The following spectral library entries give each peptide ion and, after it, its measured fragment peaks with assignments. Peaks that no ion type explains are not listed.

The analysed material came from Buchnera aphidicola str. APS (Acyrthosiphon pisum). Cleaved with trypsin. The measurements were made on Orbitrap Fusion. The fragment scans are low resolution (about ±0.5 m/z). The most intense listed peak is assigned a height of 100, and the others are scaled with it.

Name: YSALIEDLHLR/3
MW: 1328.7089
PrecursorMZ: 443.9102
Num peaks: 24
136.07 100 immonium Y
157.18 13 y1-H2O
175.23 13 y1
223.10 19 a2
233.11 16 b2-H2O
251.14 8 b2
288.26 10 y2
304.16 5 b3-H2O
408.32 4 y3-NH3
425.32 14 y3
426.28 4 y3 isotope
448.43 6 y7^2+
538.41 22 y4
539.36 7 y4 isotope
548.35 4 b5
636.39 4 y5-NH3
653.41 22 y5
654.38 7 y5 isotope
782.49 45 y6
783.49 20 y6 isotope
895.56 23 y7
896.56 13 y7 isotope
1008.68 5 y8
1009.73 3 y8 isotope
Match confidence: 99%

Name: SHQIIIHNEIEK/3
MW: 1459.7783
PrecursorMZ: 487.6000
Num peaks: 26
110.16 32 immonium H
129.15 44 y1-H2O
147.12 40 y1
195.15 14 y3^2+
197.18 37 a2
207.15 10 b2-H2O
225.09 100 b2
276.28 20 y2
353.21 44 b3
385.20 17 y6^2+
415.50 21 b7^2+
441.69 9 y7^2+
458.72 35 y11^3+
466.33 47 b4
472.48 21 b8^2+
498.37 9 y8^2+
537.06 48 b9^2+
554.79 10 y9^2+
579.41 38 b5
580.43 13 b5 isotope
632.48 29 y5
692.48 17 b6
769.46 32 y6
770.48 13 y6 isotope
882.55 15 y7
995.62 15 y8
Match confidence: 99%

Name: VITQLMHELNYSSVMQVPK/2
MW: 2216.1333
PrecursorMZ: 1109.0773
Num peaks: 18
129.08 32 y1-H2O
136.02 26 immonium Y
147.10 24 y1
185.18 35 a2
213.10 24 b2
226.11 25 y2-H2O
227.16 29 y2-NH3
244.19 100 y2
343.18 40 y3
442.22 19 b4
555.39 22 b5
590.50 17 b10^2+
602.43 14 y5
823.42 20 b7
938.13 15 b16^2+
952.53 34 b8
1065.68 19 b9
1179.68 15 b10
Match confidence: 99%